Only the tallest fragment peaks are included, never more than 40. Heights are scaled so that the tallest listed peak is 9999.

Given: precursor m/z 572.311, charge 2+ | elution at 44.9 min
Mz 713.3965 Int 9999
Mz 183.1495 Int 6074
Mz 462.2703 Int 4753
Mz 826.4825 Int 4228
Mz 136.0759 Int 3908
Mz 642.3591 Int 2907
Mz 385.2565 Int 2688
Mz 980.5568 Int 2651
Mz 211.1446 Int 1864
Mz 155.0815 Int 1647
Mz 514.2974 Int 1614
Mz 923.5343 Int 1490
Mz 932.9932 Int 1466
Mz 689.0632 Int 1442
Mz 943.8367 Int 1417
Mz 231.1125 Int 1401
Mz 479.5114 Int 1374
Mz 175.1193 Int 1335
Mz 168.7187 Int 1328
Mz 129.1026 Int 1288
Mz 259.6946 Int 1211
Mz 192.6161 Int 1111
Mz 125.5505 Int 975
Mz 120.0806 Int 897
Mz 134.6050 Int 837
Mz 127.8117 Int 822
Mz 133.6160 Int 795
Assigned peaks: {"y1": 175.12, "y3": 385.26, "y4": 514.30, "y5": 642.36, "y6": 713.40, "y7": 826.48, "y8": 923.53, "y8++": 462.27, "y9": 980.56, "internal-GP": 155.08, "internal-PI-CO": 183.15, "internal-PI": 211.14, "Imm-Y": 136.08}
Call: YGPIAQEPIR [firm]
Chemical formula: C52H82N14O15 | Matched intensity: 73% | Cleavages seen: 8 of 9 | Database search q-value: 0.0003 | Protein match: Elongation factor Tu, putative (PBANKA_1361100, A0A509AYH5) | Species: Plasmodium berghei | Observed mass: 1142.607 Da | Residues whose order the peaks leave open: P8-I9

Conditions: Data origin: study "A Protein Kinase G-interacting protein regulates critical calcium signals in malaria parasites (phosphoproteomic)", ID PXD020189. The sample was taken from Plasmodium berghei ANKA. Sample conditions: strain: ANKA. Digestion was done with trypsin. The instrument was Orbitrap Fusion Lumos.